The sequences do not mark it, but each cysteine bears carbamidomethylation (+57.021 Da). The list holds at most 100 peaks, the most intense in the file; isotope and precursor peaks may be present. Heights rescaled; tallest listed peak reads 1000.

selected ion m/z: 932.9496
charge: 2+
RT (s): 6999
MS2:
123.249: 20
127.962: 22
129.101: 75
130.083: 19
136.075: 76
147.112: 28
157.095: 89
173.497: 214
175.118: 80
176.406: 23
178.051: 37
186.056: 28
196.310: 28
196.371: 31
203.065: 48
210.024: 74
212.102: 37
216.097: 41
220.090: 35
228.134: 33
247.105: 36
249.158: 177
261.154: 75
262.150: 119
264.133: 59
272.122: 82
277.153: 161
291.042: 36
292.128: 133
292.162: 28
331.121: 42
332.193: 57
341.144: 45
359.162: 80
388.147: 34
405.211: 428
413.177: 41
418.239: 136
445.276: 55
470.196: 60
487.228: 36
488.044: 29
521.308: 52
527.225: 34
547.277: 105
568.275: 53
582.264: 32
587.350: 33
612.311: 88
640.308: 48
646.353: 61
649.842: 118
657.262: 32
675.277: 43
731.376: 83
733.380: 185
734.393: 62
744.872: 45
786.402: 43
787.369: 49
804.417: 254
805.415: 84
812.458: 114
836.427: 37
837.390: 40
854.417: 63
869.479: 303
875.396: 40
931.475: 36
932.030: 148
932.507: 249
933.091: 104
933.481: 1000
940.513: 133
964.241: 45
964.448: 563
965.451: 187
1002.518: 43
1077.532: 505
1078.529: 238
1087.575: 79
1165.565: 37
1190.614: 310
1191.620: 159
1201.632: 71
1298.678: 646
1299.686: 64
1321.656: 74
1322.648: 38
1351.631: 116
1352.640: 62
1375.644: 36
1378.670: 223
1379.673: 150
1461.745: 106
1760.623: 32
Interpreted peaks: 175.118 (y1 +R), 262.150 (y2 +S), 418.239 (y4 +GV), 547.277 (y5 +E), 646.353 (y6 +V), 733.380 (y7 +S), 804.417 (y8 +A), 964.448 (y9 +C), 1077.532 (y10 +L), 1190.614 (y11 +L), 1321.656 (y12 +M), 1378.670 (y13 +G), 157.095 (b2 +GV), 272.122 (b3 +D), 675.277 (b7), 786.402 (y8-H2O), 744.872 (y14-H2O^2+), 341.144 (b4-H2O), 657.262 (b7-H2O), 129.101 (a2), 203.065 (internal-DS), 216.097 (internal-SQ), 331.121 (internal-DSQ), 388.147 (internal-DSQG), 805.415 (y8 13C), 965.451 (y9 13C), 1078.529 (y10 13C), 1191.620 (y11 13C), 1379.673 (y13 13C)
Top hit: GVDSQGMLLCASVEGVSR
Confidence: near certain
Competing matches: none
Mods: only the fixed ones; Chemical formula: C75H129N23O28S2; Calculated monoisotopic mass: 1863.8819 Da; Mass error: +1.5 ppm; Backbone bonds with an ion: 14 of 17; Protein: Tyrosine--tRNA ligase, cytoplasmic (Yars1, Q91WQ3); Species: Mus musculus; Neutral mass: 1863.885 Da; Order not shown by the fragments: G1-V2, S4-Q5, G15-V16
Looks chimeric with: LYQYPNFAGPQAALANK (2+), giving 147.112 (y1), 261.154 (y2), 277.153 (b2), 332.193 (y3), 405.211 (b3), 445.276 (y4), 568.275 (b4), 587.350 (y6), 812.458 (y8), 869.479 (y9), 940.513 (y10), 1201.632 (y12), 1298.678 (y13), 1461.745 (y14)

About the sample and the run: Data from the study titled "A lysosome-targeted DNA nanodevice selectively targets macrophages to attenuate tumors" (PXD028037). The sample was taken from Mus musculus. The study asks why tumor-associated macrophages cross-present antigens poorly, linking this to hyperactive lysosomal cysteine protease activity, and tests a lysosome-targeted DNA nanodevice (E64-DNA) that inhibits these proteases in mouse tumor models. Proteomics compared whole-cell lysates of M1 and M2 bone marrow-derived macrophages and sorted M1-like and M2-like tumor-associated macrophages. The peptides result from digestion with trypsin. For these measurements the instrument was Orbitrap Fusion Lumos and fragmentation was done by HCD.